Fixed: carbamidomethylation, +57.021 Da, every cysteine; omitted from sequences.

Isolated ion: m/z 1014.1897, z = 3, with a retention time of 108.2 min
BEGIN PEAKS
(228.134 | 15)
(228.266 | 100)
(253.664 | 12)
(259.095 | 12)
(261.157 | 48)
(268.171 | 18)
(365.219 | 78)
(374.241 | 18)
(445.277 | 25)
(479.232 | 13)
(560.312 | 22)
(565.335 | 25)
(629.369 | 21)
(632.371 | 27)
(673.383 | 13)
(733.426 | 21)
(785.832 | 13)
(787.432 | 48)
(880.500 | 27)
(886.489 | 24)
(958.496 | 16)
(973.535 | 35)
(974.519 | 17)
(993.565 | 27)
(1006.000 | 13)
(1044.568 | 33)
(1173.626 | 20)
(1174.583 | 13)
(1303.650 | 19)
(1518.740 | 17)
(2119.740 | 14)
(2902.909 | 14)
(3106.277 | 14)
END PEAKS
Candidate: TVPPAVPGITFLSGGQSEEEASVNLDAINK (fairly confident, 90%)
Monoisotopic mass: 3039.5401 Da | Error: +2.4 ppm | Matched intensity: 51% | Cleavages seen: 12 of 29 | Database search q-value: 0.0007 | Order not fixed by the main ion series: T1-V6, P7-Q16, S17-E19, N29-K30
Peak labels:
ion	m/z
y2+	261.16
int. VPPA	365.22
y3+	374.24
y4+	445.28
y5+	560.31
b6+	565.34
int. PGITFL	629.37
y6+	673.38
y7+	787.43
y8+	886.49
y9+	973.54
y10+	1044.57
y11+	1173.63
y14+	1518.74

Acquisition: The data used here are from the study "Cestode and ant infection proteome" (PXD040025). Species of origin: Temnothorax nylanderi. Digest: trypsin. How were the spectra acquired? On Q Exactive HF, using HCD.